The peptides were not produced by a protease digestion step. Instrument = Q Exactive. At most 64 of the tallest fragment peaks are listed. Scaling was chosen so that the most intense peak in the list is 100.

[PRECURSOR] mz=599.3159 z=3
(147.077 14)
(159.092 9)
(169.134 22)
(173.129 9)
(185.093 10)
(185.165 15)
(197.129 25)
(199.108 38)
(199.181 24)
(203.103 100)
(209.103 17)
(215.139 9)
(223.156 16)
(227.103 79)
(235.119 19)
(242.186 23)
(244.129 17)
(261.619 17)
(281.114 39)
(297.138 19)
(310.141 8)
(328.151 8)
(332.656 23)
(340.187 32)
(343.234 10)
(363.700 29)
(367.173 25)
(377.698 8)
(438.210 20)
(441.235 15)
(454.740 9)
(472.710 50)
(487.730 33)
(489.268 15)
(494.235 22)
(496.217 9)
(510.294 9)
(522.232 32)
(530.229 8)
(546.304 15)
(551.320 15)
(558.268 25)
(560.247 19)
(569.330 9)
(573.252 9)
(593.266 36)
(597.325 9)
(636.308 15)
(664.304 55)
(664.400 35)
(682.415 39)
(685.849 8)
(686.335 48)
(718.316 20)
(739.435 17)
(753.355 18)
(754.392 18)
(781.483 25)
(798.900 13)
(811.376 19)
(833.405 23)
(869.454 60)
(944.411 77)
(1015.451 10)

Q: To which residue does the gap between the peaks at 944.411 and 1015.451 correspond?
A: The observed gap, 71.040, agrees with the residue mass of alanine (A), 71.037.

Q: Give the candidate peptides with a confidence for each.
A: IKTPEIVAPESAHAAFD
Confidence in the match: high

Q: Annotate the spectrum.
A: b2 242.186 | y2 281.114 | TPE-H2O internal 310.141 | TPE internal 328.151 | PEI internal 340.187 | b3 343.234 | SAHA internal 367.173 | TPEI internal 441.235 | y9(2+) 472.710 | PEIVA internal 510.294 | PESAH internal 522.232 | b5-H2O 551.320 | y5 560.247 | b5 569.330 | PESAHA internal 593.266 | b6-H2O 664.400 | b6 682.415 | y7 718.316 | b7 781.483 | y16-NH3(2+) 833.405 | y9 944.411 | y10 1015.451

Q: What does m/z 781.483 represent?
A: The signal at m/z 781.483 corresponds to b7, namely the first 7 residues (IKTPEIV), charge 1+.